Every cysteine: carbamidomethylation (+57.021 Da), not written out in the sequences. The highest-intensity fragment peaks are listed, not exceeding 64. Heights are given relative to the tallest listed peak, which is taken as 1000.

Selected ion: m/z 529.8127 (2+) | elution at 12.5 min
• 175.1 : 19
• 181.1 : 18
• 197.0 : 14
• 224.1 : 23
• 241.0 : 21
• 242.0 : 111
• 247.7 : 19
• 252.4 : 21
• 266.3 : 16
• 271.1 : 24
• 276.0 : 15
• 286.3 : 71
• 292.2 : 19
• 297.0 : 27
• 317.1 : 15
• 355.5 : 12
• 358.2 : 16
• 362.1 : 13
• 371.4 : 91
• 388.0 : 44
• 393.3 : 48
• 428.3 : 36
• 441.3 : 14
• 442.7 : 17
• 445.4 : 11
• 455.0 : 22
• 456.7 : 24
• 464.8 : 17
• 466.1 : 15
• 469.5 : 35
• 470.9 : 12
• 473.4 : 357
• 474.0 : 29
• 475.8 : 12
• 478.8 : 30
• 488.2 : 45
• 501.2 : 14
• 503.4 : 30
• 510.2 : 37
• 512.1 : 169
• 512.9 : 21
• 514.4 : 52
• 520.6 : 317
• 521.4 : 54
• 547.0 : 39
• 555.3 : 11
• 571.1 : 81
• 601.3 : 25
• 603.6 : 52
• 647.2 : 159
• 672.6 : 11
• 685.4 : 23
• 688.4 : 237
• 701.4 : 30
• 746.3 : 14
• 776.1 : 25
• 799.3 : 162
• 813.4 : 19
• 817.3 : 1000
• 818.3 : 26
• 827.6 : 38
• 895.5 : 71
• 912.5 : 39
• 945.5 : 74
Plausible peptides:
1. IKESLNQVK [near certain, 99%]
Chemical formula: C46H83N13O15; Theoretical neutral mass: 1057.6132 Da; Error: -2.2 ppm; Explained intensity: 64%; Bonds covered: 7 of 8; Protein's organism: Trichococcus patagoniensis; Stretches of unproven order: Q7-V8
Identified fragments:
• 175.1 : 19 (unassigned)
• 181.1 : 18 (unassigned)
• 197.0 : 14 (unassigned)
• 224.1 : 23 (b2-H2O)
• 241.0 : 21 (unassigned)
• 242.0 : 111 (b2)
• 247.7 : 19 (unassigned)
• 252.4 : 21 (unassigned)
• 266.3 : 16 (unassigned)
• 271.1 : 24 (unassigned)
• 276.0 : 15 (unassigned)
• 286.3 : 71 (unassigned)
• 292.2 : 19 (unassigned)
• 297.0 : 27 (unassigned)
• 317.1 : 15 (unassigned)
• 355.5 : 12 (unassigned)
• 358.2 : 16 (unassigned)
• 362.1 : 13 (unassigned)
• 371.4 : 91 (b3)
• 388.0 : 44 (unassigned)
• 393.3 : 48 (unassigned)
• 428.3 : 36 (unassigned)
• 441.3 : 14 (unassigned)
• 442.7 : 17 (unassigned)
• 445.4 : 11 (unassigned)
• 455.0 : 22 (unassigned)
• 456.7 : 24 (unassigned)
• 464.8 : 17 (unassigned)
• 466.1 : 15 (unassigned)
• 469.5 : 35 (unassigned)
• 470.9 : 12 (unassigned)
• 473.4 : 357 (y8^2)
• 474.0 : 29 (unassigned)
• 475.8 : 12 (unassigned)
• 478.8 : 30 (unassigned)
• 488.2 : 45 (y4)
• 501.2 : 14 (unassigned)
• 503.4 : 30 (unassigned)
• 510.2 : 37 (unassigned)
• 512.1 : 169 (unassigned)
• 512.9 : 21 (unassigned)
• 514.4 : 52 (unassigned)
• 520.6 : 317 (precursor-H2O^2)
• 521.4 : 54 (unassigned)
• 547.0 : 39 (unassigned)
• 555.3 : 11 (unassigned)
• 571.1 : 81 (b5)
• 601.3 : 25 (y5)
• 603.6 : 52 (unassigned)
• 647.2 : 159 (unassigned)
• 672.6 : 11 (unassigned)
• 685.4 : 23 (b6)
• 688.4 : 237 (y6)
• 701.4 : 30 (unassigned)
• 746.3 : 14 (unassigned)
• 776.1 : 25 (unassigned)
• 799.3 : 162 (y7-H2O)
• 813.4 : 19 (unassigned)
• 817.3 : 1000 (y7)
• 818.3 : 26 (y7 13C)
• 827.6 : 38 (unassigned)
• 895.5 : 71 (b8-NH3)
• 912.5 : 39 (b8)
• 945.5 : 74 (y8)

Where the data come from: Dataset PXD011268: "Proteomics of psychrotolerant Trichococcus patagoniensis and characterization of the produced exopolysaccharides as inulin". This one is from Trichococcus patagoniensis. The study examines cold adaptation in the psychrotolerant bacterium Trichococcus patagoniensis, which grows best at 30 °C but can grow below 0 °C and produces exopolysaccharide in the cold. Proteomes of cells grown at 0 °C and 30 °C were compared in quadruplicate cultures. Each sample was split into 4 gel slices, and the exopolysaccharide was characterised. Sample conditions: strain: DSM 18806T; material: cells; treatment: growth at 30 °C; extract: French press lysate, in-gel tryptic digest; fraction: gel slice b. The protease used was trypsin. The peptide ions were fragmented by CID; the mass spectrometer was LTQ Orbitrap. Fragment m/z values are accurate only to about 0.5.